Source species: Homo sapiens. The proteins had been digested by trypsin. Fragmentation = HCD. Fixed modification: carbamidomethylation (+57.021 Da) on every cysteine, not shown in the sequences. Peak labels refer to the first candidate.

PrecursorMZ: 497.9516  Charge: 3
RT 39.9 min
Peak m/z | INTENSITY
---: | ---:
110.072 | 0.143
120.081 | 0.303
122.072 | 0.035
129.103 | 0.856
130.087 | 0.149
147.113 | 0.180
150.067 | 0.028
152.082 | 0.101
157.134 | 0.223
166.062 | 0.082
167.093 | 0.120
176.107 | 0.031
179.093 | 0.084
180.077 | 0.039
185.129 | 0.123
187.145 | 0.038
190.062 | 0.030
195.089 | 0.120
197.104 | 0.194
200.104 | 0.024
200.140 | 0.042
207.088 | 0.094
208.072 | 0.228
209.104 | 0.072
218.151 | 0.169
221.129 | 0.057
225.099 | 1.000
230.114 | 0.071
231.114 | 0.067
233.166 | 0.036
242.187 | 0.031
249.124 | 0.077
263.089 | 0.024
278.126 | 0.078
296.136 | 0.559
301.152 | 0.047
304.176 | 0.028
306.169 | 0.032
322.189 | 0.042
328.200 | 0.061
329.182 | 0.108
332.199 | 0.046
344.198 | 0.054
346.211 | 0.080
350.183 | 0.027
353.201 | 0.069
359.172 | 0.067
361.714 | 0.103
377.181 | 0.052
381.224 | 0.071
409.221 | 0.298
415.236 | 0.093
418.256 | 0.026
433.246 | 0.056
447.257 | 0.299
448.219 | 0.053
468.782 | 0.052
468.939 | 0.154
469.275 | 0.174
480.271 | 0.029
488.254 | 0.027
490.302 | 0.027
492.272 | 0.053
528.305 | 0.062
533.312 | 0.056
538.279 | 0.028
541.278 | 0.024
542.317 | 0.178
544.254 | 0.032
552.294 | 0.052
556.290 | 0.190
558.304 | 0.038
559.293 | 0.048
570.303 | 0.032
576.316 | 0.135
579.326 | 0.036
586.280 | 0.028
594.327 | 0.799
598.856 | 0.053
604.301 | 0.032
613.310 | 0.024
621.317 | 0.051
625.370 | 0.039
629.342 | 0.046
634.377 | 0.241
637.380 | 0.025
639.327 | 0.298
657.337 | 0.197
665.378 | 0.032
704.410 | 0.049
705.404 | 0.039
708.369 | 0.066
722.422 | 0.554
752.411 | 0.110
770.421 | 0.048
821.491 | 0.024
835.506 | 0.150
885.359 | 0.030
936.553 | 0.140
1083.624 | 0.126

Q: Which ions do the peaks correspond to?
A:
y1 +K	147.113
y2 +A	218.151
y3 +Q	346.211
y4 +T	447.257
y5 +F	594.327
y6 +K	722.422
y6²⁺	361.714
y7 +I	835.506
y7²⁺	418.256
y8 +T	936.553
y8²⁺	468.782
y9 +F	1083.624
y9²⁺	542.317
y10²⁺ +I	598.856
y11²⁺ +A	634.377
y12³⁺ +H	468.939
b2 +SH	225.099
b3 +A	296.136
b4 +I	409.221
b5 +F	556.290
b6 +T	657.337
b7 +I	770.421
y1-H2O	129.103
y1-NH3	130.087
y2-H2O	200.140
y3-H2O	328.200
y3-NH3	329.182
y5-H2O	576.316
y6-H2O	704.410
y6-NH3²⁺	353.201
y9-H2O²⁺	533.312
y11-H2O²⁺	625.370
b2-H2O	207.088
b3-H2O	278.126
b5-H2O	538.279
b6-H2O	639.327
b7-H2O	752.411
b11-NH3²⁺	629.342
a2	197.104
a4	381.224
precursor-NH3³⁺	492.272
int. AI-CO	157.134
int. AI	185.129
int. QA	200.104
int. HA	209.104
int. FT-CO	221.129
int. TQ	230.114
int. FT-H2O	231.114
int. IK	242.187
int. FT	249.124
int. TQA	301.152
int. HAI	322.189
int. AIF	332.199
int. FTQ-H2O	359.172
int. FTQ	377.181
int. AIFT	433.246
int. FTQA	448.219
int. FTIK	490.302
imm(H)	110.072
imm(F)	120.081
y12³⁺ iso1	469.275

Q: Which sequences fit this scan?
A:
* SHAIFTIKFTQAK [99%]